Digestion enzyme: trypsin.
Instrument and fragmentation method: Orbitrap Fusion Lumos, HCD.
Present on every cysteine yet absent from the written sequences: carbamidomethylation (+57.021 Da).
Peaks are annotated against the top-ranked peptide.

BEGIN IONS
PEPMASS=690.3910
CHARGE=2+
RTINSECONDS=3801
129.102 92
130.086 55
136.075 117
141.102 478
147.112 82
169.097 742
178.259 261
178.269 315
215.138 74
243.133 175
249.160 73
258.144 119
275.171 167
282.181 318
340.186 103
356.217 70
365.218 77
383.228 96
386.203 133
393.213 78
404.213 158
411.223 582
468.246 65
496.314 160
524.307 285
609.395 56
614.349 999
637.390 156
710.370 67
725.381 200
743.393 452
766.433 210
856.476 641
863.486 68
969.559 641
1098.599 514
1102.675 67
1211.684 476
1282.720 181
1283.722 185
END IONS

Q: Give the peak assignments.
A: y1-H2O 129.102, y1-NH3 130.086, a2 141.102, y1 147.112, b2 169.097, LE-CO internal 215.138, LE internal 243.133, y2-NH3 258.144, y2 275.171, b3 282.181, LEP internal 340.186, LEL internal 356.217, a4 383.228, y3-H2O 386.203, b4-H2O 393.213, y3 404.213, b4 411.223, PIEQ internal 468.246, a5 496.314, b5 524.307, a6 609.395, y5 614.349, b6 637.390, y6-H2O 725.381, y6 743.393, b7 766.433, y7 856.476, b8 863.486, y8 969.559, y9 1098.599, y10 1211.684, y11 1282.720, y11 M+1 1283.722

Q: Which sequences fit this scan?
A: PALELLEPIEQK, probability 99%

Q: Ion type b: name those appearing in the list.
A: b2, b3, b4, b5, b6, b7 and b8.

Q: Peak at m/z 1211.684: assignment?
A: mz=1211.684; ion=y10; description=the last 10 residues (LELLEPIEQK), charge 1+

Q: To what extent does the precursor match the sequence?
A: The deviation from the calculated m/z of 690.3927 is -2.4 ppm.

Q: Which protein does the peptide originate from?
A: Rab GDP dissociation inhibitor (GDI2, A0A2I3MLM6, Papio anubis), residues 368 to 379.